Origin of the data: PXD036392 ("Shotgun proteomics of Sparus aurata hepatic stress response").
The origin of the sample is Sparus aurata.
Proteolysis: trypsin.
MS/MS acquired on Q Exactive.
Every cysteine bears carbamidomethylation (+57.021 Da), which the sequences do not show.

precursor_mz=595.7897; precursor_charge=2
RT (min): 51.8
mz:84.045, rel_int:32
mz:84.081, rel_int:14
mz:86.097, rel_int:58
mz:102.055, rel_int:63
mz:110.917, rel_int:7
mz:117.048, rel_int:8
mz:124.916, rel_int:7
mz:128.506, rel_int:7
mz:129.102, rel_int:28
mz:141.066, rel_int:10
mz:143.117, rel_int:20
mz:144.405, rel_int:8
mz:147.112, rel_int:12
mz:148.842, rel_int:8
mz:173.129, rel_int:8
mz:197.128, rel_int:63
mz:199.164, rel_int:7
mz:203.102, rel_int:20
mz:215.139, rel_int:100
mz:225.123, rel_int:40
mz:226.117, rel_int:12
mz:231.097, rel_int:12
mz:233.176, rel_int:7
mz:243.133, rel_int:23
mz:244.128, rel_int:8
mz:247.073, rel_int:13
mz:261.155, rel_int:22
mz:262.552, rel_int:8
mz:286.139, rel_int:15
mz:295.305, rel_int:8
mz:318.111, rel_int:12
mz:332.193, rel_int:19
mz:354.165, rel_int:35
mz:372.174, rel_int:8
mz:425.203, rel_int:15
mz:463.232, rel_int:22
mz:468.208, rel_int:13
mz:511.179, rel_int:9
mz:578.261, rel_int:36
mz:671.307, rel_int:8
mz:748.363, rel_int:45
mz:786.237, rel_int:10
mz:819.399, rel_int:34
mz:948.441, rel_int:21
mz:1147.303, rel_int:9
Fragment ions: 84.045: imm(E-H2O), 84.081: imm(K-NH3), 86.097: imm(L/I), 102.055: a1, 129.102: y1-H2O, 147.112: y1, 215.139: a2, 225.123: b2-H2O, 243.133: b2, 244.128: y2-NH3, 247.073: internal DM, 261.155: y2, 286.139: internal GID, 318.111: internal DMA, 332.193: y3, 354.165: b3-H2O, 372.174: b3, 425.203: b4-H2O, 463.232: y4, 578.261: y5, 748.363: y7, 819.399: y8, 948.441: y9
Possible identities: {"ELEAGIDMANK": 0.99}
Mods: none
Formula: C49H83N13O19S
Calculated mass: 1189.5649 Da
Organism: Sparus aurata
Neutral mass: 1189.565 Da